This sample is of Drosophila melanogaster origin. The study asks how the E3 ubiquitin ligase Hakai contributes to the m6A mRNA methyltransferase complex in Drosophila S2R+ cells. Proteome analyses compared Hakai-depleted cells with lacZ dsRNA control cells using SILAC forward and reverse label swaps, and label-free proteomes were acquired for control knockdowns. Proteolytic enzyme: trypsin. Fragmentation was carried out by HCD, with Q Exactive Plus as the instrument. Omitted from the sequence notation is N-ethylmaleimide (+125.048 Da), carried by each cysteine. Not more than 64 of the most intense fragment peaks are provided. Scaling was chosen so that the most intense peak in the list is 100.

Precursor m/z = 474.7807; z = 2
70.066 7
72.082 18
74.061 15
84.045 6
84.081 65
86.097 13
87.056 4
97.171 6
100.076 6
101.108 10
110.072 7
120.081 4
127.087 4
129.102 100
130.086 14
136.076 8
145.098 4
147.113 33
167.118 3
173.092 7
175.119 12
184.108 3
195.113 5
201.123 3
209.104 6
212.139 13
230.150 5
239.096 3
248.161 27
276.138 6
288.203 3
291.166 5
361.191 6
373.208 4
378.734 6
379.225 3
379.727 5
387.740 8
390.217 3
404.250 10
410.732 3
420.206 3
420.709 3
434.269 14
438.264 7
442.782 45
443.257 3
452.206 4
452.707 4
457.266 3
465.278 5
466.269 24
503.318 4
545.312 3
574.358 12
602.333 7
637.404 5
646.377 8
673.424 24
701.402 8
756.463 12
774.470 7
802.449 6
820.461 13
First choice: KM[+15.9949]VAVGVTK
Estimated probability: 0.99
PTMs: oxidation on M2
Theoretical neutral mass: 947.5474 Da
Error: -0.6 ppm
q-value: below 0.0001
Species: Drosophila melanogaster
Observed mass: 947.547 Da
Order not fixed by the main ion series: none
Peak assignments:
70.066 7 ?
72.082 18 imm. V
74.061 15 imm. T
84.045 6 ?
84.081 65 imm. K-NH3
86.097 13 ?
87.056 4 ?
97.171 6 ?
100.076 6 ?
101.108 10 a1+
110.072 7 ?
120.081 4 ?
127.087 4 ?
129.102 100 y1-H2O+
130.086 14 y1-NH3+
136.076 8 ?
145.098 4 ?
147.113 33 y1+
167.118 3 ?
173.092 7 ?
175.119 12 ?
184.108 3 ?
195.113 5 ?
201.123 3 ?
209.104 6 ?
212.139 13 b2-CH4SO+
230.150 5 y2-H2O+
239.096 3 ?
248.161 27 y2+
276.138 6 b2+
288.203 3 ?
291.166 5 ?
361.191 6 ?
373.208 4 ?
378.734 6 y8-CH4SO++
379.225 3 ?
379.727 5 ?
387.740 8 ?
390.217 3 ?
404.250 10 y4+
410.732 3 y8++
420.206 3 ?
420.709 3 ?
434.269 14 ?
438.264 7 ?
442.782 45 prec-CH4SO++
443.257 3 ?
452.206 4 ?
452.707 4 ?
457.266 3 ?
465.278 5 ?
466.269 24 prec-NH3++
503.318 4 y5+
545.312 3 b5+
574.358 12 y6+
602.333 7 b6+
637.404 5 b7-CH4SO+
646.377 8 ?
673.424 24 y7+
701.402 8 b7+
756.463 12 y8-CH4SO+
774.470 7 ?
802.449 6 b8+
820.461 13 y8+